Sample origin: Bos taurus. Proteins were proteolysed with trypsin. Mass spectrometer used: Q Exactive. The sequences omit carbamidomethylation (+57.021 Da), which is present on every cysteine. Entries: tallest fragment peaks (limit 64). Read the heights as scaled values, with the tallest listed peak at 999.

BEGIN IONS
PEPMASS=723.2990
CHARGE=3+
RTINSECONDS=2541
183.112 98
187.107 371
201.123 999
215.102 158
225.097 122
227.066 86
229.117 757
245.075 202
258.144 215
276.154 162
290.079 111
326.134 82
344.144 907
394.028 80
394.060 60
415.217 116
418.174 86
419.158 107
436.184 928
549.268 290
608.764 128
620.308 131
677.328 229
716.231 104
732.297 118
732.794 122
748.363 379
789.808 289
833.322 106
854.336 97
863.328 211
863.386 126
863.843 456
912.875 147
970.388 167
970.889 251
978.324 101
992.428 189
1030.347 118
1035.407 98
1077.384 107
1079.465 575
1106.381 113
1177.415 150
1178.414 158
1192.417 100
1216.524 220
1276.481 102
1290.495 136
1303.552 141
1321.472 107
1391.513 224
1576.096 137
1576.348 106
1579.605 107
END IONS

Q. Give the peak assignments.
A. 187.107: int. DV-CO; 201.123: a2; 215.102: int. DV; 225.097: int. SH; 227.066: int. ED-H2O; 229.117: b2; 245.075: int. ED; 258.144: y2-H2O; 276.154: y2; 290.079: int. CE; 326.134: b3-H2O; 344.144: b3; 418.174: y3-H2O; 419.158: y3-NH3; 436.184: y3; 549.268: y4; 608.764: y11++; 620.308: y5; 677.328: y6; 732.297: y13++; 732.794: y13++ M+1; 748.363: y7; 789.808: y14++; 854.336: y15-H2O++; 863.386: y8; 912.875: y16++; 970.388: y17++; 970.889: y17++ M+1; 992.428: y9; 1079.465: y10; 1216.524: y11; 1303.552: y12

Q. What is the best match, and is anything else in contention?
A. VEDVFDCSHSEDAGAICEK
Estimated probability: 0.99

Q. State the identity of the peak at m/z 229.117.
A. m/z 229.117 corresponds to b2, i.e. the first 2 residues (VE), charge 1+.

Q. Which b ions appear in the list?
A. b2 and b3.

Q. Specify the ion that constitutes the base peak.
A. Assignment for m/z 201.123: a2, i.e. the first 2 residues (VE), charge 1+, minus CO.